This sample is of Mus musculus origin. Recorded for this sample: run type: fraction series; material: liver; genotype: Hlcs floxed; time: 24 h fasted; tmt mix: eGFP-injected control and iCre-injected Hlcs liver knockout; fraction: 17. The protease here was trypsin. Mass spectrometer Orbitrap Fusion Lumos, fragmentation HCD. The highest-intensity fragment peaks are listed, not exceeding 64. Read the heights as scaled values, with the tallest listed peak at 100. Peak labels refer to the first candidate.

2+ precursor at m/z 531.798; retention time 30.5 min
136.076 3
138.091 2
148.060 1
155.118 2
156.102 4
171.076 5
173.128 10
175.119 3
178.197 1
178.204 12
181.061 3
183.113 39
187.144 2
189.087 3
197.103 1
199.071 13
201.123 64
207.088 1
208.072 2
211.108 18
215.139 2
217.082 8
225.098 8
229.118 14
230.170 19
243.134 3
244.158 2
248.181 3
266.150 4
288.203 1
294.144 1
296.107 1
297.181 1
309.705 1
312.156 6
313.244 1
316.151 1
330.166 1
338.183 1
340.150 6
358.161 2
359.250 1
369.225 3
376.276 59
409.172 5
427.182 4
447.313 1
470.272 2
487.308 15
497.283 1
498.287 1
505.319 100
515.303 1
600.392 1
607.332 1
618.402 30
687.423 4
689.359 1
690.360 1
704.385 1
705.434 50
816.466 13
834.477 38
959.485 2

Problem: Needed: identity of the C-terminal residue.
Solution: K (lysine).

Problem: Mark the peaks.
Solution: y1 (376.276); y2 (505.319); y3 (618.402); y4 (705.434); y5 (834.477); b2 (229.118); b3 (358.161); y1-NH3 (359.250); y2-H2O (487.308); y3-H2O (600.392); y4-H2O (687.423); y5-H2O (816.466); b2-H2O (211.108); b3-H2O (340.150); b4-H2O (427.182); a2 (201.123); a3 (330.166); int. ES-CO (189.087); int. ES-H2O (199.071); int. LE-CO (215.139); int. ES (217.082); int. LE (243.134); int. VES (316.151); whole tag (230.170)

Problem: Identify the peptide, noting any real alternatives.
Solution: EVESLEK[TMT6plex]
ID confidence: very strong

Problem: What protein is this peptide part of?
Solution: Cell division cycle and apoptosis regulator protein 1 (Ccar1, Q8CH18), residues 422 to 428.

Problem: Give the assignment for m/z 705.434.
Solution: The peak at m/z 705.434 is the ion y4, which here means the last 4 residues (SLEK), charge 1+.